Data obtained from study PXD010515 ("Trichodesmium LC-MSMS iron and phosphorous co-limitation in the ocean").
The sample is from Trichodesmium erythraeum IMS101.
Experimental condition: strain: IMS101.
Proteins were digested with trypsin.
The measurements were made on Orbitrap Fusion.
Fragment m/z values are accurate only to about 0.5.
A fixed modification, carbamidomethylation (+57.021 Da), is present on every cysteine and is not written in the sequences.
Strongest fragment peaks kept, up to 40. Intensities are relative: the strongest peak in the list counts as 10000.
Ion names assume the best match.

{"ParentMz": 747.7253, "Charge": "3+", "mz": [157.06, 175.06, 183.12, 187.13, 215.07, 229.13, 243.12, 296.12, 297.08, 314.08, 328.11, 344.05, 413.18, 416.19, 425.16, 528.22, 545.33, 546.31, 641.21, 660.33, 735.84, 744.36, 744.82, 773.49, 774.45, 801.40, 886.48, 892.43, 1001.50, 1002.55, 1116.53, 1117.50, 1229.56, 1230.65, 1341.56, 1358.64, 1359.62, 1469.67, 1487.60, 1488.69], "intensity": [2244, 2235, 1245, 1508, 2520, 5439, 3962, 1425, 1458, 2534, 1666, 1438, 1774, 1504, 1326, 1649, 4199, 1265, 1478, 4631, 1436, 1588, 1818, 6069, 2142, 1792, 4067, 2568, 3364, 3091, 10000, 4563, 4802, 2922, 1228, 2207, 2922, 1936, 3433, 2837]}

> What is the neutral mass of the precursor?
It is 2240.154 Da, since (m/z − 1.00728) × 3 gives that value.

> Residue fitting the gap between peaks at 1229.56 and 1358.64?
A gap of 129.08 fits glutamate (E), residue mass 129.04.

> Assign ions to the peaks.
157.06 y1-18
175.06 y1
229.13 b2
328.11 b3
416.19 y3
425.16 b4-17
528.22 y4-17
545.33 y4
546.31 y4 isotope
641.21 b6
660.33 y5
735.84 y12-17(2+) or y12-18(2+)
744.82 y12(2+)
773.49 y6
774.45 y6 isotope
801.40 y13(2+)
886.48 y7
1001.50 y8
1116.53 y9
1117.50 y9 isotope
1229.56 y10
1230.65 y10 isotope
1358.64 y11
1469.67 y12-18
1487.60 y12
1488.69 y12 isotope

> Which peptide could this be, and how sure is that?
IDVNQAIEEIDDLIDELKR [near certain]